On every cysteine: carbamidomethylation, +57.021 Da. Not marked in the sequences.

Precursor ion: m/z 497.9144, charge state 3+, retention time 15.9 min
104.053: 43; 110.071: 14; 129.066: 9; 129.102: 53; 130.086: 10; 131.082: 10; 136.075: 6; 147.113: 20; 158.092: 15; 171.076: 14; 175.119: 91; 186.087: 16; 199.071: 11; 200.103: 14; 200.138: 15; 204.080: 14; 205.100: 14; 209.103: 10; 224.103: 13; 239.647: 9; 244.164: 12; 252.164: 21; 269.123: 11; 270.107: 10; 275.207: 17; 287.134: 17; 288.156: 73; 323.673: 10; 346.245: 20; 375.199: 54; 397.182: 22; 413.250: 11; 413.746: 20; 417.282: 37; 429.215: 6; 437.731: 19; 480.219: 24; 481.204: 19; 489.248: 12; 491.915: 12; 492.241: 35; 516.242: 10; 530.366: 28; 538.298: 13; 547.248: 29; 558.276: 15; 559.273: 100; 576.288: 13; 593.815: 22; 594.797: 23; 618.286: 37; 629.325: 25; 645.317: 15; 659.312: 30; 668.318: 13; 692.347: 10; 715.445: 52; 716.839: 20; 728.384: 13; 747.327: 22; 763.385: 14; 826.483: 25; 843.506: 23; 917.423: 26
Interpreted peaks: 129.07 int. AG; 158.09 y1-NH3; 175.12 y1; 287.13 y2-NH3; 288.16 b4(2+); 323.67 b5(2+); 375.20 y3; 429.22 b7-NH3(2+); 437.73 b7(2+); 491.92 prec-H2O(3+); 492.24 prec-NH3(3+); 547.25 y5; 558.28 b4-NH3; 559.27 b10(2+); 594.80 b11(2+); 618.29 y6; 659.31 b12(2+); 668.32 y12(2+); 728.38 b6-NH3; 747.33 y7
First choice: RFRDAVEAGDAER
Estimated confidence: 0.99
Modified residues: none; Molecular formula: C61H98N22O22; Bonds covered: 9 of 12; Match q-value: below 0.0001; Organism: Frankia alni; Neutral mass: 1490.721 Da
Likely also present: QSAQTMQGQLAAKK, 3+, precursor 497.26. Ions: 147.11 y1; 275.21 y2; 346.25 y3; 417.28 y4; 516.24 b5; 530.37 y5; 715.45 y7; 843.51 y8

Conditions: Species of origin: Frankia alni ACN14a. Proteins were digested with trypsin. Which instrument? Q Exactive.